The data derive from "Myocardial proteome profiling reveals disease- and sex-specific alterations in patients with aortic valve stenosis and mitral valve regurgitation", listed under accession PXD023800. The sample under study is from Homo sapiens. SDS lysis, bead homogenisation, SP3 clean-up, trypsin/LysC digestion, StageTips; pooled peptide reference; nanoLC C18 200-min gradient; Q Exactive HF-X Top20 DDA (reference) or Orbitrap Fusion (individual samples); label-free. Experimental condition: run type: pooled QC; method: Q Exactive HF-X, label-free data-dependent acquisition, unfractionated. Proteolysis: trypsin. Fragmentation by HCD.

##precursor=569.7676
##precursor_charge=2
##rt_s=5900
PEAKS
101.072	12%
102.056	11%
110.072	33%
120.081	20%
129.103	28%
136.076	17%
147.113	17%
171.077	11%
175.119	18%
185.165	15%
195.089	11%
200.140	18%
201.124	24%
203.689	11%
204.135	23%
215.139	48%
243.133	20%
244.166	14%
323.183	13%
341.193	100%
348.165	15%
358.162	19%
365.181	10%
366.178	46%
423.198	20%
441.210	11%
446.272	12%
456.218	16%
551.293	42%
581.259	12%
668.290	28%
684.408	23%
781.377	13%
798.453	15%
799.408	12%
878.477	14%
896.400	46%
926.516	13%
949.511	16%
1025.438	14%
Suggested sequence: LEDLSSEW(diox)K [90%]
PTMs: dioxidation on W8 | Molecular formula: C49H75N11O20 | Mass error: +1.5 ppm | Intensity explained: 31% | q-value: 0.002 | Protein: Dystrophin (DMD, P11532) | Location: 2403-2411 | Stretches of unproven order: S6-E7
Assignments: immonium E at 102.056, y1-H2O at 129.103, y1 at 147.113, a2 at 215.139, b2 at 243.133, b3 at 358.162, y2 at 365.181, y4 at 581.259, y5 at 668.290, y6 at 781.377, y7 at 896.400, y8 at 1025.438